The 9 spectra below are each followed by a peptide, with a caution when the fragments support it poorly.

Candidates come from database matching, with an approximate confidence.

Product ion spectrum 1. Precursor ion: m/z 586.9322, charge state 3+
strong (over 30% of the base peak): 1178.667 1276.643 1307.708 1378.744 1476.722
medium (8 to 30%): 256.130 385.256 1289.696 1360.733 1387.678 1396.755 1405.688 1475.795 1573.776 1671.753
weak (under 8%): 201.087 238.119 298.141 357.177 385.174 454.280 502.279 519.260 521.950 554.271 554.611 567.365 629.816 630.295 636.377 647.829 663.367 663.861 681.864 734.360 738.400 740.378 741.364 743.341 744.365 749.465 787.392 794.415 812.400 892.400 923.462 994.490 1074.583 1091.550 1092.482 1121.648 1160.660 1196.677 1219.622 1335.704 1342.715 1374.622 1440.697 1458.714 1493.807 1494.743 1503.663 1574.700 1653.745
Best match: SPAEGSERLS[Phospho]LS[Phospho]PLR
Chance of being right: 0.95
Modifications: phosphorylation on S10 and phosphorylation on S12
Elemental formula: C67H117N21O30P2
Backbone bonds with an ion: 5 of 14
From protein: Microtubule-associated protein 1S (MAP1S, Q66K74)
Residues: 646-660
Ions assigned:
ion	m/z
b3-18	238.119
b3	256.130
int. PAE	298.141
a4	357.177
b4	385.174
y3	385.256
y4-98	454.280
y8-98(2+)	502.279
parent-98(3+)	554.271
y5-98	567.365
y6-98	734.360
y14-98(2+)	787.392
y10-98	1219.622
y11-98	1276.643
y11	1374.622
y12-98	1405.688
y13-98	1476.722
y12	1503.663
y14-98	1573.776
y13	1574.700
y14-18	1653.745
y14	1671.753

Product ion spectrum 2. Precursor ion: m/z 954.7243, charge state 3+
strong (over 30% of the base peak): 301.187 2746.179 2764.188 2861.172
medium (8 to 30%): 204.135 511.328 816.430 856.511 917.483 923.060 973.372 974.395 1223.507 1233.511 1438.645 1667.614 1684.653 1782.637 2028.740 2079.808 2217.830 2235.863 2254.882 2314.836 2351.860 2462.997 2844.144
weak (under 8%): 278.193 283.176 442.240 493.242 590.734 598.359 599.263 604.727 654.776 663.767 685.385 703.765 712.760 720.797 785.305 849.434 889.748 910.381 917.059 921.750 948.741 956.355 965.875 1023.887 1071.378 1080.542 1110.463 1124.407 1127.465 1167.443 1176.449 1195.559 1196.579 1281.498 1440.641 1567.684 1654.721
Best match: GRLDS[Phospho]SEMDHSENEDYTMSSPLPGK
Chance of being right: 0.80
Runners-up: GRLDSS[Phospho]EMDHSENEDYTMSSPLPGK 0.20
From protein: Sister chromatid cohesion protein PDS5 homolog B (PDS5B, Q9NTI5)
Residues: 1172-1196
Ions assigned (best match):
ion	m/z
y2	204.135
y3-18	283.176
y3	301.187
b4	442.240
y5	511.328
y6	598.359
b11-98(2+)	599.263
b10(2+)	604.727
b12-98(2+)	663.767
y7	685.385
b12-18(2+)	703.765
b12(2+)	712.760
b13-98(2+)	720.797
b14-98(2+)	785.305
y8	816.430
y9	917.483
b8	956.355
b17(2+)	1023.887
b9	1071.378
y10	1080.542
b10-98	1110.463
b19-17(2+)	1124.407
y20(2+)	1127.465
b20-18(2+)	1167.443
y11	1195.559
b22(2+)	1281.498
y13	1438.645
y14	1567.684
y15	1654.721
b14	1667.614
b15-98	1684.653
b15	1782.637
b17-18	2028.740
b18-98	2079.808
b20	2351.860

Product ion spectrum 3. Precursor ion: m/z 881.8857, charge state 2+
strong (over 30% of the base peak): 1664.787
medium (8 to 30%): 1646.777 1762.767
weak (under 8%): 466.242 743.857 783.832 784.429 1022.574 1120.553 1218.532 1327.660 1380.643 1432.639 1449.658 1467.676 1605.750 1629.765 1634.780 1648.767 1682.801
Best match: S[Phospho]KSIEEREEEYQR
Chance of being right: 0.75
Runners-up: SKS[Phospho]IEEREEEYQR 0.15
Ions assigned (best match):
ion	m/z
y3	466.242
y10	1380.643
y11-18	1449.658
y11	1467.676
parent	1762.767

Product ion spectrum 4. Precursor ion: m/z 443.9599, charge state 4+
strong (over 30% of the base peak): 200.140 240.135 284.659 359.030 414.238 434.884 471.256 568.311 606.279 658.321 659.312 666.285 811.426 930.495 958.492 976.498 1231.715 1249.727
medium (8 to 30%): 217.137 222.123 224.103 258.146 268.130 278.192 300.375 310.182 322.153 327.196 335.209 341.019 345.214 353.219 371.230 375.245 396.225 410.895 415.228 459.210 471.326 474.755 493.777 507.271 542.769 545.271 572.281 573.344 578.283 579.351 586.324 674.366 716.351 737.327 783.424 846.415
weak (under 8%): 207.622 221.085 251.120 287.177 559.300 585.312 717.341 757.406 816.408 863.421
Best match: EKIPSHHFMPGS[Phospho]PTK
Chance of being right: 0.95
Runners-up: EKIPSHHFMPGSPT[Phospho]K 0.05
Modifications: phosphorylation on S12
Elemental formula: C76H118N21O24PS
Backbone bonds with an ion: 5 of 14
From protein: E3 ubiquitin-protein ligase MSL2 (MSL2, Q9HCI7)
Residues: 436-450
Ions assigned (best match):
ion	m/z
y4-98(2+)	207.622
b2-18	240.135
b2	258.146
y6-98(2+)	284.659
int. PSH	322.153
y3	345.214
b3-18	353.219
b3	371.230
y4-98	414.238
int. PSHH	459.210
y5-98	471.256
b9-18(2+)	545.271
y6-98	568.311
int. PSHHF	606.279
y6	666.285
b6-18	674.366
b7-18	811.426
y8-98	846.415
b8-18	958.492
b8	976.498

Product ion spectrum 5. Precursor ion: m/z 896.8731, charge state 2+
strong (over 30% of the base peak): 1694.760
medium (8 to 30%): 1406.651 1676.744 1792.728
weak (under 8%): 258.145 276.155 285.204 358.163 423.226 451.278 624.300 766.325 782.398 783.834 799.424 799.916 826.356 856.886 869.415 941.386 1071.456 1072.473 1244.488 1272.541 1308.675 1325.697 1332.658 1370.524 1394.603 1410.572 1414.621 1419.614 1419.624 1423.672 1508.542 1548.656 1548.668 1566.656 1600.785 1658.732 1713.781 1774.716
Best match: RKPS[Phospho]TSDDSDSNFEK
Chance of being right: 0.90
Runners-up: RKPSTS[Phospho]DDSDSNFEK 0.05
Modifications: phosphorylation on S4
Elemental formula: C69H110N21O33P
Backbone bonds with an ion: 7 of 14
From protein: DNA topoisomerase 2-alpha (TOP2A, P11388)
Residues: 1466-1480
Ions assigned (best match):
ion	m/z
y2-18	258.145
y2	276.155
b2	285.204
y3	423.226
b4-98	451.278
y5	624.300
y7	826.356
b8-98	869.415
y8	941.386
y11	1244.488
b12-98	1272.541
b12	1370.524
y13-98	1410.572
b13-98	1419.614
y13	1508.542
b14-98	1548.656

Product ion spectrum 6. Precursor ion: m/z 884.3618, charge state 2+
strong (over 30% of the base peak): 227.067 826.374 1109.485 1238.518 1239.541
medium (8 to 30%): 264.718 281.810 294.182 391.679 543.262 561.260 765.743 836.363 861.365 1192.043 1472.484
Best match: SS[Phospho]FKETFMC[Carbamidomethyl]EFFK
Chance of being right: 0.45
Runners-up: S[Phospho]SFKETFMC[Carbamidomethyl]EFFK 0.40
From protein: Ras GTPase-activating protein 2 (RASA2, Q15283)
Residues: 559-571
Ions assigned (best match):
ion	m/z
y2	294.182
b5-98	561.260
y6	861.365
y8	1109.485
y9	1238.518

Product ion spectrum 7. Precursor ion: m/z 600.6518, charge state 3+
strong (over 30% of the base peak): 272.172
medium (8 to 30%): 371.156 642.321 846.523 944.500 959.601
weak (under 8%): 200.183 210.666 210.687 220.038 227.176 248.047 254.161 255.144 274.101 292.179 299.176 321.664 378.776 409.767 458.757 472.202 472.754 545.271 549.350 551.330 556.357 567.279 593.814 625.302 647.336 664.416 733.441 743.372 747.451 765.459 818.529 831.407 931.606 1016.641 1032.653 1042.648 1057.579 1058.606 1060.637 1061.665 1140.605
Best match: LLS[Phospho]PRPSLLTPTGDPR
Chance of being right: 0.95
Modifications: phosphorylation on S3
Elemental formula: C76H131N22O26P
Backbone bonds with an ion: 8 of 15
From protein: Nuclear receptor corepressor 2 (NCOR2, Q9Y618)
Residues: 937-952
Ions assigned:
ion	m/z
b2	227.176
y2-18	254.161
y2-17	255.144
y2	272.172
y6(2+)	321.664
int. PTGD	371.156
b8(2+)	472.754
y5	545.271
b5-98	549.350
int. PRPSL	551.330
y6-17	625.302
y6	642.321
b5	647.336
int. PRPSLL	664.416
b7-98	733.441
y7	743.372
b7	831.407
b8-98	846.523
b8	944.500
b9-98	959.601
b9	1057.579
b10-98	1060.637
b10-18	1140.605

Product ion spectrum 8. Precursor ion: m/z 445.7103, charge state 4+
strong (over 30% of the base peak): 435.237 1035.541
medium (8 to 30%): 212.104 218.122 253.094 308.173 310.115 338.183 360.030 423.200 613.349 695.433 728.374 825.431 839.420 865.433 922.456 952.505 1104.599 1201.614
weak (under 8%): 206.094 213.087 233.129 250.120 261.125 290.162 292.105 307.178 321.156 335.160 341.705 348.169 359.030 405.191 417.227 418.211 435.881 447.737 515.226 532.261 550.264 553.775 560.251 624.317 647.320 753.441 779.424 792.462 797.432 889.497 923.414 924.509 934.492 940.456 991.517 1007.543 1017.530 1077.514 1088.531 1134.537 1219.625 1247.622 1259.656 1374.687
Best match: LGHDPYRLT[Phospho]PDPYR
Chance of being right: 0.99
Modifications: phosphorylation on T9
Elemental formula: C77H115N22O25P
Backbone bonds with an ion: 8 of 13
From protein: Protein SON (SON, P18583)
Residues: 951-964
Ions assigned:
ion	m/z
b4(2+)	212.104
int. DP	213.087
y3(2+)	218.122
int. PY-28	233.129
int. HD	253.094
int. PY	261.125
b3-18	290.162
b3	308.173
int. GHD	310.115
y2-17	321.156
y2	338.183
b4-18	405.191
y3-18	417.227
y3-17	418.211
b4	423.200
y3	435.237
y4	550.264
b11-98(2+)	624.317
y5	647.320
b7	839.420
y7-18	923.414
a8	924.509
b8-18	934.492
b8	952.505
b9-98	1035.541
b11-98	1247.622
y10-98	1259.656
y11-98	1374.687

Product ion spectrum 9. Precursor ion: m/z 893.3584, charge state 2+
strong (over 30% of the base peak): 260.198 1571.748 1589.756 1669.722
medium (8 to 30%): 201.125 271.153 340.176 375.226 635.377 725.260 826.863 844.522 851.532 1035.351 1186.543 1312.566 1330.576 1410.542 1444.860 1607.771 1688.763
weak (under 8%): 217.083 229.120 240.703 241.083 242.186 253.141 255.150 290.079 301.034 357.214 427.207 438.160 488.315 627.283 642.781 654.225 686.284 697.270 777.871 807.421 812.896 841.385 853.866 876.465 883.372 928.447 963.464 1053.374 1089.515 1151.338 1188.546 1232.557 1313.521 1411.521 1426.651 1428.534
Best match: RNS[Phospho]SEASS[Phospho]GDFLDLK
Chance of being right: 0.45
Runners-up: RNS[Phospho]SEAS[Phospho]SGDFLDLK 0.45; RNSS[Phospho]EASS[Phospho]GDFLDLK 0.05
From protein: Jupiter microtubule associated homolog 1 (JPT1, Q9UK76)
Residues: 85-99
Ions assigned (best match):
ion	m/z
y2-18	242.186
b2-18	253.141
y2	260.198
b2	271.153
b3-98	340.176
y3-18	357.214
y3	375.226
b4-98	427.207
y4	488.315
b6-98	627.283
y5	635.377
b5	654.225
a6	697.270
b6	725.260
y7	807.421
y9-98	963.464
b10-98	1053.374
b10	1151.338
b12-98	1313.521
y12-18	1330.576
b13-98	1428.534

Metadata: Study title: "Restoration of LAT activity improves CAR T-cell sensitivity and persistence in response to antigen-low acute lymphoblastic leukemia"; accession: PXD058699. The sample was prepared from Homo sapiens. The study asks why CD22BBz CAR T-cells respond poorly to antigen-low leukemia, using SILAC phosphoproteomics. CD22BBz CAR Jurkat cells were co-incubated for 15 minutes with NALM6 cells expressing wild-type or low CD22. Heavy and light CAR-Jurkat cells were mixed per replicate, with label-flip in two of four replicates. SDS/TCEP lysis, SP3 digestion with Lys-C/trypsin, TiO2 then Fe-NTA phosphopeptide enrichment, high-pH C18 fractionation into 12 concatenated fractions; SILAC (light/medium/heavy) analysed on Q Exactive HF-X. Digested with trypsin. Tandem mass spectra were obtained on Q Exactive HF-X. Multiply charged fragments may be listed at their singly charged m/z, since the data were charge-deconvoluted.